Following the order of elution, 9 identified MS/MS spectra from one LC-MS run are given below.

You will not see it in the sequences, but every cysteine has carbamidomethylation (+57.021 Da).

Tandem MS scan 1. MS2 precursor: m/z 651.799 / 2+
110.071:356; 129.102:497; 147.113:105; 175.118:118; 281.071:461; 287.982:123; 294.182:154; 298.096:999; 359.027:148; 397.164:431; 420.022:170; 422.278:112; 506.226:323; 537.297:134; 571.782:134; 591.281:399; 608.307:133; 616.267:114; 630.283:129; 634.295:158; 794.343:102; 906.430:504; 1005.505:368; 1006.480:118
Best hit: CHVLYSHDGSK (confidence 99%)
PTMs: only the fixed ones
Ions assigned: 110.071 imm(H) | 129.102 y(1)-H2O | 147.113 y(1) | 298.096 b(2) | 397.164 b(3) | 571.782 y(10)(2+) | 630.283 y(6) | 906.430 y(8) | 1005.505 y(9)

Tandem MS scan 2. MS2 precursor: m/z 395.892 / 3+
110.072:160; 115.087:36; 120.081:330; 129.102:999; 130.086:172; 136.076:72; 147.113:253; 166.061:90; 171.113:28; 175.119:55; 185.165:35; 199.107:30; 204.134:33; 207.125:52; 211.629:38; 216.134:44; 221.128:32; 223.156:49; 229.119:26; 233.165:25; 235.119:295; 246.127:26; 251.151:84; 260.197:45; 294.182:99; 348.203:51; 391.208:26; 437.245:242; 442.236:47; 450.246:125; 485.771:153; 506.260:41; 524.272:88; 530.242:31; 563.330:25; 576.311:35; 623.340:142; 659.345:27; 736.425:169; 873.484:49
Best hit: SKPHLVETFK (confidence 99%)
PTMs: none
Ions assigned: 110.072 imm(H) | 120.081 imm(F) | 129.102 y(1)-H2O | 130.086 y(1)-NH3 | 147.113 y(1) | 199.107 b(2)-NH3 | 207.125 PH-CO internal | 216.134 b(2) | 223.156 HL-CO internal | 229.119 VE internal | 235.119 PH internal | 251.151 HL internal | 294.182 y(2) | 348.203 PHL internal | 437.245 y(7)(2+) | 450.246 b(4) | 485.771 y(8)(2+) | 506.260 y(4)-H2O | 524.272 y(4) | 563.330 b(5) | 576.311 PHLVE internal | 623.340 y(5) | 736.425 y(6) | 873.484 y(7)

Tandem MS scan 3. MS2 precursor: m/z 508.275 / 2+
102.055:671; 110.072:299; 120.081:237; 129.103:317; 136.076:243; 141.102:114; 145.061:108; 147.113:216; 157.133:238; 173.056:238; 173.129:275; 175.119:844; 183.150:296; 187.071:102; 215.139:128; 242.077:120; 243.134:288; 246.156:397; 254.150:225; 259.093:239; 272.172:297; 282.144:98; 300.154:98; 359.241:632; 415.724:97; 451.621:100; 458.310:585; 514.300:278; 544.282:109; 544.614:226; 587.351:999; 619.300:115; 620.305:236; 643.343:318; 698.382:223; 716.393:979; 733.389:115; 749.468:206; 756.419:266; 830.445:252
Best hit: EGLEEVIAR (confidence 99%)
PTMs: none
Ions assigned: 102.055 a(1) | 175.119 y(1) | 187.071 b(2) | 215.139 LE-CO internal | 243.134 LE internal | 246.156 y(2) | 259.093 EE internal | 282.144 b(3)-H2O | 300.154 b(3) | 359.241 y(3) | 458.310 y(4) | 587.351 y(5) | 698.382 y(6)-H2O | 716.393 y(6)

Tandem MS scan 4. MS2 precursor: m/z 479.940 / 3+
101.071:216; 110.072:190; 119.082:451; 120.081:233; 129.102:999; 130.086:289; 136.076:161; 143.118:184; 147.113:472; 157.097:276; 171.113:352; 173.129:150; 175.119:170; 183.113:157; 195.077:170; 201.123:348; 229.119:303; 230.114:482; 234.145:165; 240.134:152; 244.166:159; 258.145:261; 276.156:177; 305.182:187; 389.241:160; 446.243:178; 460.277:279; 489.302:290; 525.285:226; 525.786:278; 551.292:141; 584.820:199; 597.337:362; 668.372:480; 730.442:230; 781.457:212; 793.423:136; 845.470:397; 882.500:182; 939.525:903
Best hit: LGVTQGTIAHALEK (confidence 99%)
PTMs: none
Ions assigned: 101.071 imm(Q) | 110.072 imm(H) | 129.102 y(1)-H2O | 130.086 y(1)-NH3 | 143.118 a(2) | 147.113 y(1) | 157.097 GV internal | 171.113 b(2) | 173.129 VT-CO internal | 183.113 VT-H2O internal | 201.123 VT internal | 230.114 TQ internal | 258.145 y(2)-H2O | 276.156 y(2) | 389.241 y(3) | 460.277 y(4) | 525.285 b(11)(2+) | 525.786 y(10)-NH3(2+) | 584.820 y(11)(2+) | 597.337 y(5) | 668.372 y(6) | 781.457 y(7) | 882.500 y(8) | 939.525 y(9)
Probably mixed in: IDLQALASK (2+, m/z 479.78): 229.119 b(2) | 234.145 y(2) | 305.182 y(3) | 489.302 y(5) | 730.442 y(7) | 845.470 y(8)

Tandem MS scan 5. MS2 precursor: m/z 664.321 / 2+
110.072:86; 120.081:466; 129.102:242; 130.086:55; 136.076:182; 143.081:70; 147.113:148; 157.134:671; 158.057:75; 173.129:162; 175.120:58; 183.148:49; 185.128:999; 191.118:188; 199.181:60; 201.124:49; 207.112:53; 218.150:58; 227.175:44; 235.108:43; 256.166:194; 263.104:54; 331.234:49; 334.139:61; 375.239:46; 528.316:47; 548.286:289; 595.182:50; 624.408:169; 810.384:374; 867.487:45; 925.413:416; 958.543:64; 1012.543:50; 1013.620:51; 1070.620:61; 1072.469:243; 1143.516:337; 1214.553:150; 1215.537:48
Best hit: IAAFDFDGCLAK (confidence 99%)
PTMs: only the fixed ones
Ions assigned: 120.081 imm(F) | 129.102 y(1)-H2O | 130.086 y(1)-NH3 | 143.081 AA internal | 147.113 y(1) | 157.134 a(2) | 185.128 b(2) | 201.124 y(2)-NH3 | 218.150 y(2) | 235.108 FD-CO internal | 256.166 b(3) | 263.104 FD internal | 331.234 y(3) | 334.139 AFD internal | 548.286 y(5) | 810.384 y(7) | 925.413 y(8) | 1072.469 y(9) | 1143.516 y(10) | 1214.553 y(11)

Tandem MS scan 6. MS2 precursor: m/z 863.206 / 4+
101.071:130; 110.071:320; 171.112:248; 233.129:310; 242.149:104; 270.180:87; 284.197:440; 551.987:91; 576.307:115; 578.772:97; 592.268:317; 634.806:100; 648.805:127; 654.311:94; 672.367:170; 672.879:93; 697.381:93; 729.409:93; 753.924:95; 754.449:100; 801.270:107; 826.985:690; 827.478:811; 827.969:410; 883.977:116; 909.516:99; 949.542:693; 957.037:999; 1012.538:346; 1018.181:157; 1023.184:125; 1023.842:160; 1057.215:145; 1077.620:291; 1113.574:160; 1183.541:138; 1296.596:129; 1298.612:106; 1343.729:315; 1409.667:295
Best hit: LGLVECMNHELLQPYPVLHEKPGDLVAHIK (confidence 90%)
PTMs: only the fixed ones
Ions assigned: 101.071 imm(Q) | 110.071 imm(H) | 171.112 b(2) | 242.149 LQ internal | 270.180 GLV internal | 284.197 b(3) | 592.268 b(10)(2+) | 648.805 b(11)(2+) | 672.367 y(12)(2+) | 826.985 y(15)(2+) | 949.542 y(9) | 957.037 y(17)(2+) | 1012.538 y(18)-NH3(2+) | 1023.184 y(26)(3+) | 1077.620 y(19)(2+) | 1113.574 b(19)-H2O(2+) | 1183.541 b(10) | 1296.596 b(11) | 1343.729 y(12) | 1409.667 b(12)

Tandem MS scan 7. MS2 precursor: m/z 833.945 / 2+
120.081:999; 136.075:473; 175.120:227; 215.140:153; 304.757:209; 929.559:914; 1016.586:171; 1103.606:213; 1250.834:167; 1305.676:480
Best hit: LTFDSSSPNGILLFR (confidence 90%)
PTMs: none
Ions assigned: 120.081 imm(F) | 175.120 y(1) | 215.140 b(2) | 929.559 y(8) | 1016.586 y(9) | 1103.606 y(10) | 1305.676 y(12)

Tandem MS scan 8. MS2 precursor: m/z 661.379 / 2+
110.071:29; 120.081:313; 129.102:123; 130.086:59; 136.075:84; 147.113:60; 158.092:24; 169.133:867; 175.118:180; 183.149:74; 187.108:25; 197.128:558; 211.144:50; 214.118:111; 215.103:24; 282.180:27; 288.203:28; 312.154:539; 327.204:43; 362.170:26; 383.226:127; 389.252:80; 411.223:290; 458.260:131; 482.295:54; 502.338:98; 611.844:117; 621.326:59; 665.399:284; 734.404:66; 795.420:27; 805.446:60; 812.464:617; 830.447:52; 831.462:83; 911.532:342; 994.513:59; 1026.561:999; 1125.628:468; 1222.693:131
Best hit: VPVDVFYLTLR (confidence 99%)
PTMs: none
Ions assigned: 120.081 imm(F) | 136.075 imm(Y) | 158.092 y(1)-NH3 | 169.133 a(2) | 175.118 y(1) | 187.108 VD-CO internal | 197.128 b(2) | 215.103 VD internal | 288.203 y(2) | 312.154 PVD internal | 362.170 DVF internal | 383.226 a(4) | 389.252 y(3) | 411.223 b(4) | 502.338 y(4) | 611.844 y(10)(2+) | 665.399 y(5) | 812.464 y(6) | 911.532 y(7) | 1026.561 y(8) | 1125.628 y(9)

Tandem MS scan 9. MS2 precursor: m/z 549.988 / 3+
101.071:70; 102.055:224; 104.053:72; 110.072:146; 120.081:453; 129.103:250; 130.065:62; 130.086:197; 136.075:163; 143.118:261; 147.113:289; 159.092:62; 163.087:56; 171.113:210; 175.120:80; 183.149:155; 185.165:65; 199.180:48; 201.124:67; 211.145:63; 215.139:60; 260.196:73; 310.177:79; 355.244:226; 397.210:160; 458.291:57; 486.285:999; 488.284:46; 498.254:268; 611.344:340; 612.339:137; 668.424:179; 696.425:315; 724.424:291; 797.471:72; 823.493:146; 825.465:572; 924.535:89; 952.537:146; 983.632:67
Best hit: RVVMPLEVLLTSYK (confidence 99%)
PTMs: none
Ions assigned: 102.055 imm(E) | 104.053 imm(M) | 129.103 y(1)-H2O | 130.086 y(1)-NH3 | 136.075 imm(Y) | 147.113 y(1) | 183.149 PL-CO internal | 211.145 PL internal | 215.139 LT internal | 310.177 y(2) | 355.244 b(3) | 397.210 y(3) | 458.291 a(4) | 486.285 b(4) | 498.254 y(4) | 611.344 y(5) | 668.424 a(6) | 696.425 b(6) | 724.424 y(6) | 797.471 a(7) | 823.493 y(7) | 825.465 b(7) | 924.535 b(8) | 952.537 y(8)

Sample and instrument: The enzyme used for digestion was trypsin. MS instrument: Q Exactive.